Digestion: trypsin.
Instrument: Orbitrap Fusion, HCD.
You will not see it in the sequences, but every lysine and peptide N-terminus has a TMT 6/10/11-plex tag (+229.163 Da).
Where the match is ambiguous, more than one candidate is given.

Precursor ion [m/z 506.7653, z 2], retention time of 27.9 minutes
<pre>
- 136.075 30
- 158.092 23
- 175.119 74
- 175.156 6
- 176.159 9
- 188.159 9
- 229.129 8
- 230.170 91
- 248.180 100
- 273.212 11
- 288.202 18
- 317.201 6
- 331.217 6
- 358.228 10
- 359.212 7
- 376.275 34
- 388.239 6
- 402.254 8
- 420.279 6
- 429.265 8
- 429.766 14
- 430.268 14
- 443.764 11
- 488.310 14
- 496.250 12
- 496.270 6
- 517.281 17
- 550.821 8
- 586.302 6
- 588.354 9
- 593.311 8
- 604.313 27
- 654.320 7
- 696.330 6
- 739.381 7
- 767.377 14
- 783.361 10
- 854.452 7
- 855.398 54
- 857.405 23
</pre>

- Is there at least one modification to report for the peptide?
  The answer is no.

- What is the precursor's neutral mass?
  1011.516 Da. Working: subtract the proton mass 1.00728 from the m/z, then multiply by 2.

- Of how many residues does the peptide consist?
  7 residues long.

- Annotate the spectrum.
    136.075 Y immonium
  158.092 y1-NH3+
  175.119 y1+
  229.129 y2-NH3+
  230.170 whole tag
  317.201 b1+
  388.239 b2+
  496.250 y4+
  517.281 b3+
  586.302 b4-H2O+
  604.313 b4+
  696.330 y6+
  739.381 a5+
  767.377 b5+

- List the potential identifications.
  SAESYAR
Posterior probability: 0.99

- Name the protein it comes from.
  LP03867p (Dmel\CG3517, Q9VDW9), residues 167 to 173.